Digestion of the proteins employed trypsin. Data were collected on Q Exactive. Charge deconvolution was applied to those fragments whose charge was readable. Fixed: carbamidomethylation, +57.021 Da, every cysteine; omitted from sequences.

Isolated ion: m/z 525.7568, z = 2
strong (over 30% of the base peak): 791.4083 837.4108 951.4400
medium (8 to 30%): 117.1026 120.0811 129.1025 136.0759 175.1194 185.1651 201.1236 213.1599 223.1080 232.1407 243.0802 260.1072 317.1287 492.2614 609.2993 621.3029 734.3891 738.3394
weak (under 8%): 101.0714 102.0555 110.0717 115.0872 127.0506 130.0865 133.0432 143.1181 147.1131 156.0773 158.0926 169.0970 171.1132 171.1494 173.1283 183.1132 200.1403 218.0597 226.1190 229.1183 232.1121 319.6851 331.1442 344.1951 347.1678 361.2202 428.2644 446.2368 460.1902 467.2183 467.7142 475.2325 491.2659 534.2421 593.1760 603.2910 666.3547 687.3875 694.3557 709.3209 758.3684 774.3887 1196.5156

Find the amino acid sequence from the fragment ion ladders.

Precursor (2+) at m/z 525.7568: neutral mass 1049.499 Da.

From the C-terminus, the y series, with water plus one proton (19.018) as its origin:
y1 175.1194: +156.1016 = R
y3 361.2202: +186.1008 = a gap consistent with S + V
y4 492.2614: +131.0412 = M
y5 621.3029: +129.0415 = E
y6 734.3891: +113.0862 = L/I
y7 791.4083: +57.0192 = G
y8 951.4400: +160.0317 = C(+57.02)
Delta mass, final y ion to intact peptide (MH+): 99.07 = V

b-ion series, N-terminus onward, starting at 1.007 (a proton):
b2 260.1072: +259.0999 = a gap consistent with C(+57.02) + V, or M + Q
b3 317.1287: +57.0215 = G

These steps get as far as VCGLEM[186.1008]R, leaving the gaps open. Mass does not tell L from I, so L stands for either.

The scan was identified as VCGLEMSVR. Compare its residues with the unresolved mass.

The gap of 186.1008 is SV, calculated 186.100.
Whole peptide: calculated 1049.500 Da, measured 1049.499.

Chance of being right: 0.99
Fragment ions: imm E at 102.0555, imm C(cam) at 133.0432, int(GL-CO) at 143.1181, y1-NH3 at 158.0926, int(GL) at 171.1132, y1 at 175.1194, int(CG) at 218.0597, a2 at 232.1121, b2 at 260.1072, b3 at 317.1287, int(CGL) at 331.1442, y3-NH3 at 344.1951, y3 at 361.2202, int(CGLE) at 460.1902, y8-H2O++ at 467.2183, y8-NH3++ at 467.7142, y4-NH3 at 475.2325, y4 at 492.2614, y5-H2O at 603.2910, y5 at 621.3029, y6 at 734.3891, y7-NH3 at 774.3887, y7 at 791.4083, y8 at 951.4400